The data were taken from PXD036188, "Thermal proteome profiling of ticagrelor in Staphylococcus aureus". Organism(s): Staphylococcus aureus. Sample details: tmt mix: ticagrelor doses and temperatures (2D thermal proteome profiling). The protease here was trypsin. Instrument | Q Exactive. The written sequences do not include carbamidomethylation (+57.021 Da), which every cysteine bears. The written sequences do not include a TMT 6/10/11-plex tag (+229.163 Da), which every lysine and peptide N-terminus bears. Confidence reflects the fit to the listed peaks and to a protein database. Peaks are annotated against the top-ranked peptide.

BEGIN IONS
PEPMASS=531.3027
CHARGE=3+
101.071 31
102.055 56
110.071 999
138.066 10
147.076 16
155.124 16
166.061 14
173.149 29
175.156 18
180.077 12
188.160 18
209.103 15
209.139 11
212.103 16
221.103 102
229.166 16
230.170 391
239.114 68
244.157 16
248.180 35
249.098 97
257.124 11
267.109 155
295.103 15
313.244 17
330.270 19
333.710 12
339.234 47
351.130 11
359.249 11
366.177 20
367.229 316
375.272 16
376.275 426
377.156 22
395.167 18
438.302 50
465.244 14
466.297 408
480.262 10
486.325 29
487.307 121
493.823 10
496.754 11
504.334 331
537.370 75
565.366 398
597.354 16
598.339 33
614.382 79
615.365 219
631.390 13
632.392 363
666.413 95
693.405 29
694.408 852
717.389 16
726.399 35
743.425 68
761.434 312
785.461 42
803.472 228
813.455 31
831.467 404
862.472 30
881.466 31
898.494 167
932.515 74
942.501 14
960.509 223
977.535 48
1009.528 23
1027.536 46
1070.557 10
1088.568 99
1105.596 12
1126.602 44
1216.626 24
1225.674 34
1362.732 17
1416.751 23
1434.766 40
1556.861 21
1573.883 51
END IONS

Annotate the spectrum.
101.071 imm(Q), 102.055 imm(E), 110.071 imm(H), 230.170 intact tag, 239.114 int. EH-CO, 244.157 y2-NH3++, 249.098 int. EH-H2O, 257.124 int. QQ, 267.109 int. EH, 339.234 a1, 359.249 y1-NH3, 366.177 int. VEH, 367.229 b1, 376.275 y1, 377.156 int. HEQ-H2O, 395.167 int. HEQ, 438.302 a2, 465.244 int. VVEH, 466.297 b2, 486.325 y2-H2O, 487.307 y2-NH3, 504.334 y2, 537.370 a3, 565.366 b3, 614.382 y3-H2O, 615.365 y3-NH3, 632.392 y3, 666.413 a4, 694.408 b4, 743.425 y4-H2O, 761.434 y4, 803.472 a5, 813.455 b5-H2O, 831.467 b5, 881.466 y5-NH3, 898.494 y5, 932.515 a6, 942.501 b6-H2O, 960.509 b6, 1009.528 y6-H2O, 1027.536 y6, 1070.557 b7-H2O, 1088.568 b7, 1126.602 y7, 1216.626 b8, 1225.674 y8

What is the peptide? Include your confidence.
#1 HVVEHEQQK, secure, 99%

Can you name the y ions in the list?
y1, y2, y3, y4, y5, y6, y7 and y8.

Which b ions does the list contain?
b1, b2, b3, b4, b5, b6, b7 and b8.

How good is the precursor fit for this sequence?
Theoretical m/z 531.3034; mass error -1.3 ppm.